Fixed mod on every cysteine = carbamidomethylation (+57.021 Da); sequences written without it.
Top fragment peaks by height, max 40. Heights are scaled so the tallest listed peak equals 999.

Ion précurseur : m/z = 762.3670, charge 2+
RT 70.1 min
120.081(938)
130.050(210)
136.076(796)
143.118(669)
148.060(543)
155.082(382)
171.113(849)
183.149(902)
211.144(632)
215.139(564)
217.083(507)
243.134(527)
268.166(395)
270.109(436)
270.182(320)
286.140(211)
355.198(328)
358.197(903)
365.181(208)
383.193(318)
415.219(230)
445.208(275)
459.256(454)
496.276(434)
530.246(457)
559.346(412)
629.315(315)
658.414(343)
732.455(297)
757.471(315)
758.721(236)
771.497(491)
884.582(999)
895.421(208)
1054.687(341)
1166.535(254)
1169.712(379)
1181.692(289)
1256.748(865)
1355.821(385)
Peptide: EIYGFN[+0.9840]GLVN[+0.9840]GPLE
Assignment confidence: fairly confident
Formula: C70H102N14O24
Mass error: +0.2 ppm
Intensity explained: 42%
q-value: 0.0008
Measured neutral mass: 1522.719 Da
Stretches of unproven order: E1-I2, Y3-L8, P12-L13
Fragment assignments:
ion	m/z
imm. F	120.081
y3	358.197
imm. Y	136.076
a2	215.139
y1	148.060
b2	243.134
y5	530.246
internal-N[+0.9840]GP	270.109
internal-GPL	268.166
internal-GLV	270.182
internal-N[+0.9840]GPL	383.193
y6	629.315
b4-H2O	445.208
b11	1166.535
y4	415.219
internal-N[+0.9840]GL	286.140
y1-H2O	130.050
b8	895.421

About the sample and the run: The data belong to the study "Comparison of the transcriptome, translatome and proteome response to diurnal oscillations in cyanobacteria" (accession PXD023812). The sample was taken from Synechocystis sp. PCC 6803 substr. GT-I. Recorded for this sample: strain: PCC 6803 substrain GT-I; material: cells; medium: BG-11; setting: turbidostat photobioreactor, artificial day-night light regime, 7% CO2. For digestion, trypsin was used. Fragmentation by HCD; spectra measured on Q Exactive HF.